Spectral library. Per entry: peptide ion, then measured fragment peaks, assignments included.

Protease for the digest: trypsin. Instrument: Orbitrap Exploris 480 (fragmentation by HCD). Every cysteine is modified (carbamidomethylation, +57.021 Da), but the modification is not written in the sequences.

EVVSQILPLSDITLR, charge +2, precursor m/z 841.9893
115.09 (23%)
120.08 (12%)
136.08 (7%)
175.12 (10%) y(1)
198.12 (17%)
201.12 (14%) a(2)
216.10 (27%)
226.12 (65%)
228.13 (6%)
229.12 (18%) b(2)
263.14 (17%)
287.14 (8%)
315.17 (19%) internal-VSQ
328.19 (6%) b(3)
329.18 (8%) internal-SQI
339.20 (16%)
345.14 (16%)
416.22 (100%)
453.25 (13%)
502.33 (6%) y(4)
508.29 (9%)
525.26 (5%) b(5)-H2O
531.25 (15%)
543.28 (7%) b(5)
578.26 (7%)
579.27 (8%)
584.28 (7%)
638.35 (5%) b(6)-H2O
656.36 (6%) b(6)
870.43 (73%)
914.53 (82%) y(8)
985.46 (16%)
1027.61 (41%) y(9)
1098.54 (12%)
1140.70 (22%) y(10)
1229.58 (6%)
1343.62 (11%)
1344.63 (12%)
1355.79 (17%) y(12)
1456.70 (11%)
Reliability: very strong

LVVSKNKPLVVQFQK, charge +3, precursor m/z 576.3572
120.08 (9%) immonium F
129.10 (42%) y(1)-H2O
130.09 (7%) y(1)-NH3
147.11 (11%) y(1)
171.15 (10%)
183.15 (4%)
185.16 (100%) a(2)
213.16 (42%) b(2)
216.13 (13%) internal-SK
226.12 (9%)
243.14 (12%) internal-KN
258.14 (6%) y(2)-NH3
275.17 (7%) y(2)
276.13 (5%) internal-QF
310.21 (4%) internal-PLV
330.18 (5%) internal-SKN
371.24 (5%) internal-KNK
422.24 (13%) y(3)
429.25 (8%) internal-VSKN
458.27 (7%) internal-SKNK
505.64 (7%) y(13)(3+)
532.29 (5%) y(4)-H2O
533.27 (5%) y(4)-NH3
550.30 (11%) y(4)
557.34 (7%)
649.37 (19%) y(5)
664.90 (7%) y(11)(2+)
668.41 (6%)
708.42 (21%) y(12)(2+)
748.43 (16%) y(6)
757.96 (31%) y(13)(2+)
767.48 (12%)
807.49 (5%) y(14)(2+)
807.99 (7%) y(14)(2+) 13C
866.55 (10%) b(8)
958.57 (43%) y(8)
965.62 (7%)
1086.67 (4%) y(9)
1087.67 (5%) y(9) 13C
1200.71 (7%) y(10)
Reliability: very strong

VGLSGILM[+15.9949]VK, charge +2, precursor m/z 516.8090
120.08 (16%)
129.10 (23%) a(2)
130.09 (9%) y(1)-NH3
136.08 (14%)
143.12 (19%) internal-GL-CO
147.11 (22%) y(1)
157.10 (44%) b(2)
171.11 (14%) internal-GL
175.12 (14%)
181.10 (13%)
185.09 (7%)
199.11 (17%)
201.12 (18%) internal-LS
225.16 (11%)
238.12 (8%)
242.15 (8%)
244.17 (15%)
246.18 (13%) y(2)
258.14 (19%) internal-GLS
270.18 (12%) b(3)
284.20 (8%) internal-GIL
312.19 (7%)
329.22 (10%) y(3)-CH4SO
367.22 (14%)
371.23 (8%) internal-LSGI
375.12 (7%)
393.22 (26%) y(3)
442.30 (15%) y(4)-CH4SO
499.32 (7%)
506.30 (34%) y(4)
555.39 (9%) y(5)-CH4SO
612.41 (24%) y(6)-CH4SO
617.33 (9%)
619.38 (9%) y(5)
676.41 (51%) y(6)
699.44 (55%) y(7)-CH4SO
763.44 (100%) y(7)
869.55 (25%) y(9)-CH4SO
876.52 (13%) y(8)
933.54 (42%) y(9)
Reliability: very strong

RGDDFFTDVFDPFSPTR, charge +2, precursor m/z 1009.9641
112.21 (2%)
112.22 (8%)
112.27 (1%)
112.28 (5%)
146.18 (3%)
157.11 (2%) y(1)-H2O
175.12 (4%) y(1)
329.16 (8%) b(3)
338.18 (1%)
347.17 (1%)
356.19 (4%) y(3)-NH3
373.22 (2%) y(3)
427.16 (3%) b(4)-NH3
443.22 (2%) y(4)-NH3
444.18 (21%) b(4)
460.25 (1%) y(4)
686.36 (1%) y(6)-H2O
687.35 (3%) y(6)-NH3
704.37 (100%) y(6)
802.38 (1%) y(7)-NH3
937.37 (1%) b(8)-NH3
954.39 (17%) b(8)
987.95 (3%)
1000.96 (4%) prec-H2O(2+)
1001.45 (15%) prec-NH3(2+)
1053.46 (1%) b(9)
1065.53 (10%) y(9)
1200.53 (1%) b(10)
1243.57 (2%)
1297.54 (1%) b(11)-H2O
1298.53 (6%) b(11)-NH3
1315.56 (74%) b(11)
1575.75 (10%) y(13)
1628.70 (1%) b(14)-H2O
1646.71 (1%) b(14)
1690.77 (4%) y(14)
1862.82 (2%) y(16)
Reliability: very strong

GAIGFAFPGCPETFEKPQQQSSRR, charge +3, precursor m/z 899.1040
112.94 (5%)
113.00 (4%)
120.08 (6%) immonium F
175.12 (5%) y(1)
205.10 (3%) internal-GF
231.11 (4%)
242.15 (3%) b(3)
276.13 (9%) internal-GFA
299.17 (5%) b(4)
315.11 (2%) internal-PGC
333.15 (6%)
344.20 (4%)
376.20 (3%)
401.22 (4%)
404.19 (7%)
415.23 (2%)
418.24 (5%)
472.25 (3%)
489.28 (5%) a(6)
517.28 (5%) b(6)
523.26 (2%)
551.26 (5%)
636.35 (3%)
677.99 (7%)
727.01 (3%)
746.38 (3%) y(12)(2+)
859.43 (10%) y(14)(2+)
939.45 (2%) y(15)(2+)
967.96 (7%) b(18)(2+)
1007.48 (3%) y(17)-H2O(2+)
1007.97 (10%) y(17)-NH3(2+)
1016.48 (100%) y(17)(2+)
1081.01 (3%) y(18)-H2O(2+)
1081.51 (4%) y(18)-NH3(2+)
1090.02 (33%) y(18)(2+)
1114.60 (2%) y(9)
1117.03 (3%) y(19)-NH3(2+)
1125.54 (34%) y(19)(2+)
1199.07 (10%) y(20)(2+)
1227.58 (23%) y(21)(2+)
Reliability: very strong